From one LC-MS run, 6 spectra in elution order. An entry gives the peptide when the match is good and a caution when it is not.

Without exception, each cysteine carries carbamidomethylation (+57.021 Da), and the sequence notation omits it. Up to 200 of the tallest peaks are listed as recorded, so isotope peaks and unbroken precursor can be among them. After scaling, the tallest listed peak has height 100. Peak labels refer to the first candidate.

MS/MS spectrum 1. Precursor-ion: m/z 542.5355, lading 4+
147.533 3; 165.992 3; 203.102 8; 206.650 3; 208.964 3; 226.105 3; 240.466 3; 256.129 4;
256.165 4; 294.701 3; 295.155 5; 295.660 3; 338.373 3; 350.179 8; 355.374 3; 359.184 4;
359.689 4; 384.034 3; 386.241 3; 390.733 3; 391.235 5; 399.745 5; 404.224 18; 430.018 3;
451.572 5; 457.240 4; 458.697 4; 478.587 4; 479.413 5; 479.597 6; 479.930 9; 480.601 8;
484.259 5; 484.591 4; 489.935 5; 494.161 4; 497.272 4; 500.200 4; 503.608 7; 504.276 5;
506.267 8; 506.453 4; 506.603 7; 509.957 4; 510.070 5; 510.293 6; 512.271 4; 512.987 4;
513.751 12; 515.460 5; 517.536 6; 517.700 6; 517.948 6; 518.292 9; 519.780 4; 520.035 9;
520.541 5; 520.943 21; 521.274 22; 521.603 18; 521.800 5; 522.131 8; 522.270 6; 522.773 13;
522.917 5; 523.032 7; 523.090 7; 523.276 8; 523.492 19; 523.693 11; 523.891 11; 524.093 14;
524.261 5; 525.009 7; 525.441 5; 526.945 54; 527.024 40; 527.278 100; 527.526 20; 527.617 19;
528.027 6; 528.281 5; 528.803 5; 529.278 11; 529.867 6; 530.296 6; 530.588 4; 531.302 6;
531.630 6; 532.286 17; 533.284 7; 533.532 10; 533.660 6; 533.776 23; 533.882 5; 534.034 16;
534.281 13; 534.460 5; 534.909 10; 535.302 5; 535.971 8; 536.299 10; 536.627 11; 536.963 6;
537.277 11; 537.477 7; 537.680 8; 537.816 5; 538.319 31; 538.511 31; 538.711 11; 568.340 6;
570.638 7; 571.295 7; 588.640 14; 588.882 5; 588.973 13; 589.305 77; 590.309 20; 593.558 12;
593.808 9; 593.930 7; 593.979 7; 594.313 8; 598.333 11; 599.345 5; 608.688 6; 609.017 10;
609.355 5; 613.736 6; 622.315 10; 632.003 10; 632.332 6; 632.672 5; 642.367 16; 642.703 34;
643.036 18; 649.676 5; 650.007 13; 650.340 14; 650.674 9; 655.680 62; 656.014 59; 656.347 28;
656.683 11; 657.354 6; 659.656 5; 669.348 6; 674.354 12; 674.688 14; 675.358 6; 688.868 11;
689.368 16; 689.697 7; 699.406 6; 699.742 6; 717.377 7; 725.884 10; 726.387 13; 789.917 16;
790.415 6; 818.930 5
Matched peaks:
- y3, 404.224
- y4, 532.286
- y5, 589.305
- y5++, 295.155
- y6++, 359.184
- y12+++, 451.572
- y17+++, 632.003
- y18+++, 655.680
- y19+++, 689.368
- b2, 203.102
- b13++, 669.348
- b14++, 725.884
- b14+++, 484.259
- b15++, 789.917
- b15+++, 526.945
- b17+++, 588.640
- b18+++, 622.315
- b19+++, 674.354
- y5-H2O, 571.295
- y6-H2O++, 350.179
- b3-H2O, 256.129
- b5-H2O, 497.272
- y5++ iso1, 295.660
- y6++ iso1, 359.689
- b14+++ iso1, 484.591
- b15+++ iso1, 527.278
- b15+++ iso2, 527.617
- y4 iso1, 533.284
- b17+++ iso1, 588.973
- y5 iso1, 590.309
- y17+++ iso1, 632.332
- y17+++ iso2, 632.672
- y18+++ iso1, 656.014
- y18+++ iso2, 656.347
- y18+++ iso3, 656.683
- b19+++ iso1, 674.688
- y19+++ iso1, 689.697
- b14++ iso1, 726.387
- b15++ iso1, 790.415
Interpretation: TTAIQKGDHKAGEIQGQTRQ
ID confidence: 0.99
Other possibilities: -
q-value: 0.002
Peptide ends: one end was not made by the enzyme

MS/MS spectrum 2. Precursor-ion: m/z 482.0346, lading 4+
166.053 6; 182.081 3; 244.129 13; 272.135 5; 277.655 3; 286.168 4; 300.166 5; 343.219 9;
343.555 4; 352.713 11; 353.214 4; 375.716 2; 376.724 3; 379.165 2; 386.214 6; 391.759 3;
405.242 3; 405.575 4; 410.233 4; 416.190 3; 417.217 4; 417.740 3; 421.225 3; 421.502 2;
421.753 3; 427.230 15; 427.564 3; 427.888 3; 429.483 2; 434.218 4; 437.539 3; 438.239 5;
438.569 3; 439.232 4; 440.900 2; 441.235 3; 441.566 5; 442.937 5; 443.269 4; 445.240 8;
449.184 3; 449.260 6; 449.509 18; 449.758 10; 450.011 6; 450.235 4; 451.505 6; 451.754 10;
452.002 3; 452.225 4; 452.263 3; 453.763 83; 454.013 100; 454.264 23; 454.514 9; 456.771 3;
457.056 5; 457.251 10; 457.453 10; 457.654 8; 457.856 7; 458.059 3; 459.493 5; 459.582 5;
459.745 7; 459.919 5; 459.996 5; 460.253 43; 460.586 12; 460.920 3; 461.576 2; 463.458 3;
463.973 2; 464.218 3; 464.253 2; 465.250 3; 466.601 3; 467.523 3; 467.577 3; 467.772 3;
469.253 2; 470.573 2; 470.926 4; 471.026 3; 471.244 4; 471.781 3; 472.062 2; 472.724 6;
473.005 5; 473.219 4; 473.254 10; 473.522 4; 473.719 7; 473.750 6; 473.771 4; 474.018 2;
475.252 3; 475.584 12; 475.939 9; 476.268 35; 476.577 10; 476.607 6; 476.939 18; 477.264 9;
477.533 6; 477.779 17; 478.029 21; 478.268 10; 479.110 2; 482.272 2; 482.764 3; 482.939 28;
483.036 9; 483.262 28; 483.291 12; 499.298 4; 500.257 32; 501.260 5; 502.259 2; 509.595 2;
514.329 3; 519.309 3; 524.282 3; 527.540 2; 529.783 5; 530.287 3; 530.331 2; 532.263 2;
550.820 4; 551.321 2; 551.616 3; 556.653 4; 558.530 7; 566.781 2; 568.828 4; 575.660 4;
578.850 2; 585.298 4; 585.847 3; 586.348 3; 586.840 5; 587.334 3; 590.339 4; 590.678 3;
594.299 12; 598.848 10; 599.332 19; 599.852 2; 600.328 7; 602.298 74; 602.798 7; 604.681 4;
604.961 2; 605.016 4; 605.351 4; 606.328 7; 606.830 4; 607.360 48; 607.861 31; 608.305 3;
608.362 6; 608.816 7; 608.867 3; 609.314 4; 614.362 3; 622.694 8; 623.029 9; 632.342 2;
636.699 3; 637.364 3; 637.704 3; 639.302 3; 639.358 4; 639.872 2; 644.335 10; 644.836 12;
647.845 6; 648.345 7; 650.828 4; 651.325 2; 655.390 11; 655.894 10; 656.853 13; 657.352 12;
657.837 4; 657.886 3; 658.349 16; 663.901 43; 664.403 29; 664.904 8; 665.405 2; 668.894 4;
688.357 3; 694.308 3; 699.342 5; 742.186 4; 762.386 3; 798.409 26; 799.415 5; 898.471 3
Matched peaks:
- y4, 530.331
- y8++, 514.329
- y8+++, 343.219
- y9++, 578.850
- y10++, 607.360
- y10+++, 405.242
- y11++, 663.901
- y11+++, 442.937
- y14+++, 556.653
- y15+++, 590.339
- b3, 386.214
- b4, 500.257
- b5, 599.332
- b5++, 300.166
- b8, 898.471
- y10-NH3++, 598.848
- y11-NH3++, 655.390
- parent-H2O++++, 477.533
- parent-NH3++++, 477.779
- y8+++ iso1, 343.555
- y10+++ iso1, 405.575
- y11+++ iso1, 443.269
- parent-NH3++++ iso1, 478.029
- b4 iso1, 501.260
- b4 iso2, 502.259
- y15+++ iso1, 590.678
- y10++ iso1, 607.861
- y10++ iso2, 608.362
- y10++ iso3, 608.867
- y11-NH3++ iso1, 655.894
- y11++ iso1, 664.403
- y11++ iso2, 664.904
- y11++ iso3, 665.405
Interpretation: RTQNVLGEKGRRIREL
ID confidence: 0.85
Other possibilities: -
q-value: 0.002
Protein match: 40S ribosomal protein S3 (CHLRE_02g102250v5, A0A2K3E2C7)
Location: 11-26
Taxon: Chlamydomonas reinhardtii
Peptide ends: one end was not made by the enzyme

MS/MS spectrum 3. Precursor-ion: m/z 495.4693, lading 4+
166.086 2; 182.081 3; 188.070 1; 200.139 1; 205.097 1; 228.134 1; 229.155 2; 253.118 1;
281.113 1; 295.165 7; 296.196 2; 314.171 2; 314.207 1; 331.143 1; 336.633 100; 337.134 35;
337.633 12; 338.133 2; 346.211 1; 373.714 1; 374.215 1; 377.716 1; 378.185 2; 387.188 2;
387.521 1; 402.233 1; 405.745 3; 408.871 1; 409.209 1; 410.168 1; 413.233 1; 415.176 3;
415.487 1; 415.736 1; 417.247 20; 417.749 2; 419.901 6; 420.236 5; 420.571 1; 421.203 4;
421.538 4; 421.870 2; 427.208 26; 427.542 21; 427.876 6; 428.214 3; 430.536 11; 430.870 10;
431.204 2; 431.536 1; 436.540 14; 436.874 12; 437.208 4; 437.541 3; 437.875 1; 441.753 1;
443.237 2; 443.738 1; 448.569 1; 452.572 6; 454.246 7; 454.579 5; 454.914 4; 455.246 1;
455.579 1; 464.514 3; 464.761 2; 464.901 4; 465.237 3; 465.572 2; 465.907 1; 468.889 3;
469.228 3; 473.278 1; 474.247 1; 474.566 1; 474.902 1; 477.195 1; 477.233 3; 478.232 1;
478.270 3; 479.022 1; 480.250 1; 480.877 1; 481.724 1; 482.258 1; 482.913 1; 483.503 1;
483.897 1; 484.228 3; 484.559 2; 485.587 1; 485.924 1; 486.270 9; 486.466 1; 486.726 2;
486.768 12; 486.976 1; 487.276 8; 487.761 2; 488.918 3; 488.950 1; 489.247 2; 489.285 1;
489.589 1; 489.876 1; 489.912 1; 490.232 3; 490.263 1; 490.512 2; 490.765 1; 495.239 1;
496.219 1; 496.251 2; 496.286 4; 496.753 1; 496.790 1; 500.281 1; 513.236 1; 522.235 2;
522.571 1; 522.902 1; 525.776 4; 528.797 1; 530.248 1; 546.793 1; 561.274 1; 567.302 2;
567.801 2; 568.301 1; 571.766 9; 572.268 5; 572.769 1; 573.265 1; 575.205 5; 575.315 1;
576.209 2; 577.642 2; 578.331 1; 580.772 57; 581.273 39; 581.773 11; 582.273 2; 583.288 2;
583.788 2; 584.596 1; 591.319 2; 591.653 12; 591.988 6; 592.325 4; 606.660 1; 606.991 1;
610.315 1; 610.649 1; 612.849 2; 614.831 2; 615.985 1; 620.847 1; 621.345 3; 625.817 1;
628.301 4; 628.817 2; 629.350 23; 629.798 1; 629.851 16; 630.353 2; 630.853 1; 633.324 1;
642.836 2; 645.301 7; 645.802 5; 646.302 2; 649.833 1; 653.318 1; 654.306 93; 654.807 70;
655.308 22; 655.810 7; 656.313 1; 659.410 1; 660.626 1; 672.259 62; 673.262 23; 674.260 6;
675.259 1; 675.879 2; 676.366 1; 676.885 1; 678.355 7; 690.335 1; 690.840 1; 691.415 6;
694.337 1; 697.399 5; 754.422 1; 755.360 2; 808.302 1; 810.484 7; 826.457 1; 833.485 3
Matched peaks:
- y3, 415.176
- y4, 575.205
- y5, 672.259
- y5++, 336.633
- y6++, 410.168
- b10++, 530.248
- b11++, 580.772
- b12++, 654.306
- b12+++, 436.540
- b13+++, 468.889
- b14+++, 522.235
- b11-H2O++, 571.766
- b12-H2O++, 645.301
- y5++ iso1, 337.134
- y5++ iso2, 337.633
- y5++ iso3, 338.133
- b12+++ iso1, 436.874
- b12+++ iso2, 437.208
- b12+++ iso3, 437.541
- b13+++ iso1, 469.228
- b14+++ iso1, 522.571
- b14+++ iso2, 522.902
- b11-H2O++ iso1, 572.268
- b11-H2O++ iso2, 572.769
- b11-H2O++ iso3, 573.265
- y4 iso1, 576.209
- b11++ iso1, 581.273
- b11++ iso2, 581.773
- b11++ iso3, 582.273
- b12-H2O++ iso1, 645.802
- b12-H2O++ iso2, 646.302
- b12++ iso1, 654.807
- b12++ iso2, 655.308
- b12++ iso3, 655.810
- y5 iso1, 673.262
- y5 iso2, 674.260
- y5 iso3, 675.259
Interpretation: DAGMKRADVDTFPCCVH
ID confidence: 0.90
Other possibilities: -
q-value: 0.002
Protein match: Uncharacterized protein (CHLRE_09g388200v5, A8IZK3)
Location: 35-51
Taxon: Chlamydomonas reinhardtii
Peptide ends: one end was not made by the enzyme

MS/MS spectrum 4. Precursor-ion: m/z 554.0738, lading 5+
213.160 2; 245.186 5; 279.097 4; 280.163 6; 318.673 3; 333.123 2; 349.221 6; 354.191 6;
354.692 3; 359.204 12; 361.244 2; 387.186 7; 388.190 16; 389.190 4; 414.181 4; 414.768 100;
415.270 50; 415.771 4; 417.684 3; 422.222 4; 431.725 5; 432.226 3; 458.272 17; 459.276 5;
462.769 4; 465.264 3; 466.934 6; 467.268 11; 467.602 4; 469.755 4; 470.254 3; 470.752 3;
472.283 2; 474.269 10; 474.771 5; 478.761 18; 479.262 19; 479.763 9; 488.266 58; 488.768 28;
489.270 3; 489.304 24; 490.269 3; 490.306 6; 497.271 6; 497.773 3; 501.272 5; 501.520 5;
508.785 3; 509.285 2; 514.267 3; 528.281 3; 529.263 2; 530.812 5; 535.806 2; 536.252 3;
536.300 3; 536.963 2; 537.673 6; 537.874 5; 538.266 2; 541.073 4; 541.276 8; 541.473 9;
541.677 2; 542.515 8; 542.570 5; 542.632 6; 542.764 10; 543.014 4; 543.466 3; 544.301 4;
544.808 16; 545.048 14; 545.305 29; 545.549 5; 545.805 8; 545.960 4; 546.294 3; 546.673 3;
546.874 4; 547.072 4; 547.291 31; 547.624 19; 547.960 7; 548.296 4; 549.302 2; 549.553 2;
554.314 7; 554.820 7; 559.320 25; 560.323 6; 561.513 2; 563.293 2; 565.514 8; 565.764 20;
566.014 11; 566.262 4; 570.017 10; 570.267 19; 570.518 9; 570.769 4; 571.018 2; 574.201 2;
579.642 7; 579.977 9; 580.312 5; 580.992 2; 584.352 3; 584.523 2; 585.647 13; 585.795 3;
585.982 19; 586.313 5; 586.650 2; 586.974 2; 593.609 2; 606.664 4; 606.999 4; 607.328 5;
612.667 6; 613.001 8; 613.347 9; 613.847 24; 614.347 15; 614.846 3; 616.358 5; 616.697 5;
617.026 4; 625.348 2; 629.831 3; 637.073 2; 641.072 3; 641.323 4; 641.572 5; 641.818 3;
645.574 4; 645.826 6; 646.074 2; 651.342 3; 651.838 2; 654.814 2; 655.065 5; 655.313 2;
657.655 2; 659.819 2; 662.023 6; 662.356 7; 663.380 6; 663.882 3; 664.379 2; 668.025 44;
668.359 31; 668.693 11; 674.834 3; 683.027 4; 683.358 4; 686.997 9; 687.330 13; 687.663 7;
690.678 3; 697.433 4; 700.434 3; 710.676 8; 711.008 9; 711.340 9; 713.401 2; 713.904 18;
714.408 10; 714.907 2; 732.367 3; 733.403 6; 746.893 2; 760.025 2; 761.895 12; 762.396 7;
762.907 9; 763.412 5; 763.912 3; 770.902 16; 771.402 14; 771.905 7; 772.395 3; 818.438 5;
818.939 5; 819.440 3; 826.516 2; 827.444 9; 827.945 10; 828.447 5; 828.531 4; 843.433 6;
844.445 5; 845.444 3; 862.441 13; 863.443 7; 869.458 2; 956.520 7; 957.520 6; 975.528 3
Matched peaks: none
Interpretation: none found

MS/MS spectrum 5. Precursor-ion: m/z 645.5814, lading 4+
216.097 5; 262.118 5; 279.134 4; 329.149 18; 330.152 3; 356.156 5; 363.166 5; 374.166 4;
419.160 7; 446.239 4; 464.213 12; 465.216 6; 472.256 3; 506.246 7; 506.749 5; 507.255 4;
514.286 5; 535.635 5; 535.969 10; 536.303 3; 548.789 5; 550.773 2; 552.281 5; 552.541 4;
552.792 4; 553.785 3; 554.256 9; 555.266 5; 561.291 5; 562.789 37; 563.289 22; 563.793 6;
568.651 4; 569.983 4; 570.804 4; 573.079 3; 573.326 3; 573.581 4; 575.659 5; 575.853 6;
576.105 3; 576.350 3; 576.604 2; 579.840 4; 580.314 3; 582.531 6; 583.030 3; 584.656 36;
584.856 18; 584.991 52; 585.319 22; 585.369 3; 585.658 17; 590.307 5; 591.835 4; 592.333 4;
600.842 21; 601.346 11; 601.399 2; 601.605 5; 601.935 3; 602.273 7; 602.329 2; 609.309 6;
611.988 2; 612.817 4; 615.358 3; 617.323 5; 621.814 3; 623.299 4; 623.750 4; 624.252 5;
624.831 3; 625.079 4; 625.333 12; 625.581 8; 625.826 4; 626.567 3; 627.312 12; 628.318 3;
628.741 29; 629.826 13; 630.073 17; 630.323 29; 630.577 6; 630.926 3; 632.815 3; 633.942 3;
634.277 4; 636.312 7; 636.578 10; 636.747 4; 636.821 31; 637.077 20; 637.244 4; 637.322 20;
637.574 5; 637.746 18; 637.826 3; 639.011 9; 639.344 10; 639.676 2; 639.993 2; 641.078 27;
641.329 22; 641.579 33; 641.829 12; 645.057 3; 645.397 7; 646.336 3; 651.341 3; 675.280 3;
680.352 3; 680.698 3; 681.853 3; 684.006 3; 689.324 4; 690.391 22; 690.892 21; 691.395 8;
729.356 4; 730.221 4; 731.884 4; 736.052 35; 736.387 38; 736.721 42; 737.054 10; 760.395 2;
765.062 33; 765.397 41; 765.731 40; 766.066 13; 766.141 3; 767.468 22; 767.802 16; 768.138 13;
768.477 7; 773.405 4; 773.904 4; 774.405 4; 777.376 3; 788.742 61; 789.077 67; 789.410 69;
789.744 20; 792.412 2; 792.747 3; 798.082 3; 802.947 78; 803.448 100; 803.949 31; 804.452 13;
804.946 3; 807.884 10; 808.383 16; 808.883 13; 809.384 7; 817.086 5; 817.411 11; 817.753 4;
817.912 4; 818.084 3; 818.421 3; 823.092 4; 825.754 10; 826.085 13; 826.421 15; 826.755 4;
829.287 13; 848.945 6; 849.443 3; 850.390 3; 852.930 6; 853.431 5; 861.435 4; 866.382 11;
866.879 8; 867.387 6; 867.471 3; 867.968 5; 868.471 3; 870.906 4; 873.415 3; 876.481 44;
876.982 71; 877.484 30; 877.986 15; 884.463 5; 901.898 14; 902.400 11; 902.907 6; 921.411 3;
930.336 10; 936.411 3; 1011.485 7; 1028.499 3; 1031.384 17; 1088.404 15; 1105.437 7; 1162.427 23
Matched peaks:
- y7, 773.405
- y12++, 681.853
- y15++, 817.411
- y16++, 852.930
- y20+++, 736.052
- y21+++, 765.062
- y22+++, 788.742
- b2, 216.097
- b4, 374.166
- b12++, 609.309
- b23+++, 792.412
- b4-H2O, 356.156
- b7-H2O, 729.356
- b11-H2O++, 550.773
- parent-H2O++++, 641.078
- parent-NH3++++, 641.329
- parent-NH3++++ iso1, 641.579
- parent-NH3++++ iso2, 641.829
- y20+++ iso1, 736.387
- y20+++ iso2, 736.721
- y20+++ iso3, 737.054
- y21+++ iso1, 765.397
- y21+++ iso2, 765.731
- y21+++ iso3, 766.066
- y7 iso1, 774.405
- y22+++ iso1, 789.077
- y22+++ iso2, 789.410
- y22+++ iso3, 789.744
- b23+++ iso1, 792.747
- y15++ iso1, 817.912
- y15++ iso2, 818.421
- y16++ iso1, 853.431
Interpretation: NTASPIYKAGDVM[Oxidation]NIKSGNAAVRW
ID confidence: 0.35
Other possibilities: -

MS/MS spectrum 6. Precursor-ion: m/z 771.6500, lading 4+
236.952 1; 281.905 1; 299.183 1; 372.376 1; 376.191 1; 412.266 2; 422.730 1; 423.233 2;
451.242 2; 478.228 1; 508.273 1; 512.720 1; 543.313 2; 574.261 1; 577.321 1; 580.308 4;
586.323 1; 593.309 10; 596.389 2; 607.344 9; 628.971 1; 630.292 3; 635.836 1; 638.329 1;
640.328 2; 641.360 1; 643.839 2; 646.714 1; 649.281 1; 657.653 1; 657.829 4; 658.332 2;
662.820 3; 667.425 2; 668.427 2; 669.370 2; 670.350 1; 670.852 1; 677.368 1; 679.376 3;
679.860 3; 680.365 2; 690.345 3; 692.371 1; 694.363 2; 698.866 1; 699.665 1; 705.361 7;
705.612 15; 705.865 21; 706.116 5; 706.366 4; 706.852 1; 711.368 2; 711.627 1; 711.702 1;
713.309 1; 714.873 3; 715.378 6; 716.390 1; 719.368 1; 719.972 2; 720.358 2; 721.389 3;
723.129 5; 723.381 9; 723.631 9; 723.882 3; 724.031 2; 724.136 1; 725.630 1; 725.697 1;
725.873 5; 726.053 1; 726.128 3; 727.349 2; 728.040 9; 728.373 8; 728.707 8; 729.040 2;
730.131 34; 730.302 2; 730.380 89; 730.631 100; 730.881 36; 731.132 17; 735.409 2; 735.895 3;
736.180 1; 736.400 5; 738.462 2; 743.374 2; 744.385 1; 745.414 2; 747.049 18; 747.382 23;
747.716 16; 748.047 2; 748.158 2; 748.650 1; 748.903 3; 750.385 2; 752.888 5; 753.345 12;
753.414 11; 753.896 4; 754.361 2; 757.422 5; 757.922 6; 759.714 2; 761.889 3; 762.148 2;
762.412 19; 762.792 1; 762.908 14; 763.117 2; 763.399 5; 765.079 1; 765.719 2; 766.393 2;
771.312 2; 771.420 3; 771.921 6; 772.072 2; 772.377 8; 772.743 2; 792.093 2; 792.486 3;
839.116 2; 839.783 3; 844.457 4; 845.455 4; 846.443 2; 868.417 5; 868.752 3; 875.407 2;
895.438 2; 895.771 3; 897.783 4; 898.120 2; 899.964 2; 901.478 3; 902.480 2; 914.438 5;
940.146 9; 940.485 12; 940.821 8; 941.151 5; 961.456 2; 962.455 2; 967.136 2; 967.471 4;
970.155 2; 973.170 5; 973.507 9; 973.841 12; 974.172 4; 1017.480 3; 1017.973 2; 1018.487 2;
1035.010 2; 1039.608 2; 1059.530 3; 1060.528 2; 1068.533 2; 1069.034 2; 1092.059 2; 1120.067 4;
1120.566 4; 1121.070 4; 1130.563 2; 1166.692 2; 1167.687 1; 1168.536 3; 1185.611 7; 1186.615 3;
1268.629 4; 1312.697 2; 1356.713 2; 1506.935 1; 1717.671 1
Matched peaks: none
Interpretation: unassigned

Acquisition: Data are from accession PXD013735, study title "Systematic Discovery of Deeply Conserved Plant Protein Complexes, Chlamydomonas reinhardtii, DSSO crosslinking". Origin (species): Chlamydomonas reinhardtii. Sample conditions: run type: fraction series; strain: UTEX 90; material: whole-cell native extract; treatment: DSSO crosslinking (0.5 mM, 1 hour); extract: size exclusion chromatography fraction of native extract; fraction: SEC fraction 15. Protease used: chymotrypsin. MS instrument: Orbitrap Fusion Lumos | fragmentation: CID.